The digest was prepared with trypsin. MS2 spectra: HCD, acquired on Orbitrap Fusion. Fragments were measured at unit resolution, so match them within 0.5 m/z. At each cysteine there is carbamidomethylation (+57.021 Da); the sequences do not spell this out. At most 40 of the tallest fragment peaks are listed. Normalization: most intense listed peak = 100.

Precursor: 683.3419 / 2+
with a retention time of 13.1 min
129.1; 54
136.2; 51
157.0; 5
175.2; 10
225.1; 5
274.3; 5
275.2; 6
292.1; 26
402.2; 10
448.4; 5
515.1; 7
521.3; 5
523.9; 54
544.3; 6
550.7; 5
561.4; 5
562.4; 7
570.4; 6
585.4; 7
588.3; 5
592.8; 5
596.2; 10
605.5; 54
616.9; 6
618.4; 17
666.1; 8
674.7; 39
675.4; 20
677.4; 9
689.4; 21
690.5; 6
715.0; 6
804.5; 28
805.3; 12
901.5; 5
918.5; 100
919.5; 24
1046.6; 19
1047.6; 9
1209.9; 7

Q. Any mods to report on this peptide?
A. The answer is no.

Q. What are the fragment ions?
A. 918.5 (y8) | 129.1 (a2) | 523.9 (y9²⁺) | 605.5 (y10²⁺) | 136.2 (immonium Y) | 674.7 (parent-H2O²⁺) | 804.5 (y7) | 292.1 (a3) | 919.5 (y8+i) | 689.4 (y6) | 1046.6 (y9) | 618.4 (y5) | 805.3 (y7+i) | 175.2 (y1) | 402.2 (y3) | 1047.6 (y9+i) | 677.4 (b6) | 562.4 (b5) | 544.3 (b5-H2O) | 690.5 (y6+i) | 448.4 (b4) | 901.5 (y8-NH3) | 274.3 (y2)

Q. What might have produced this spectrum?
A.
  GVYKNDASEQVR (0.99)

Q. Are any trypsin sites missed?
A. Missed sites: 1, after K4.

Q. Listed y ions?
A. y1, y2, y3, y5, y6, y7, y8, y9 and y10.

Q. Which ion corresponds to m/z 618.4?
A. m/z 618.4: y5, the last 5 residues (SEQVR), charge 1+.

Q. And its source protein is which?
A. GTP cyclohydrolase 1 (folE, Q84FV8), residues 248 to 259.